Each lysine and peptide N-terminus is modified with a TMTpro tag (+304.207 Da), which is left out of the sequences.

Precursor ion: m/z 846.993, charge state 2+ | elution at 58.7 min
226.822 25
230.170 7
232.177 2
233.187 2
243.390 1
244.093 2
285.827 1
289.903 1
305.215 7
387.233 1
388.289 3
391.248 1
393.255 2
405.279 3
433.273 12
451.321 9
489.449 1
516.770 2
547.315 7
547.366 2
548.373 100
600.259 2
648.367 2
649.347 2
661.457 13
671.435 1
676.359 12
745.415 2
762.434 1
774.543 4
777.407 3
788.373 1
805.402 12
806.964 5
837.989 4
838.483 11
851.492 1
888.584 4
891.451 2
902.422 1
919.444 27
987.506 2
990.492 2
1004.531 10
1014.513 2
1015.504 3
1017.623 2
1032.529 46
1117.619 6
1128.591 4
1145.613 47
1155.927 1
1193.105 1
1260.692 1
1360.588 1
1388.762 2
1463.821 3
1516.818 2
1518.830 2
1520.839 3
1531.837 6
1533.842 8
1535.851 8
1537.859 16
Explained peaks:
y1	451.321
y2	548.373
y3	661.457
y4	774.543
y5	888.584
y6	1017.623
b1	433.273
b2	547.315
b3	676.359
b4	805.402
b5	919.444
b6	1032.529
b7	1145.613
b4-17	788.373
b5-17	902.422
b6-18	1014.513
b6-17	1015.504
b7-17	1128.591
a1	405.279
a3	648.367
a4	777.407
a5	891.451
a6	1004.531
a7	1117.619
p-18^2	837.989
p-17^2	838.483
internal NE	244.093
whole tag	305.215
Possible identities:
1. QNEENLLPK: confident, 99%
Mods: only the fixed ones | Molecular formula: C62[13C]14H127N15[15N]4O23 | Calculated monoisotopic mass: 1691.9703 Da | Matched intensity: 74% | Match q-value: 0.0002 | Residues the ladder does not order: none

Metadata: Proteolysis: trypsin. Instrument | Orbitrap Fusion Lumos.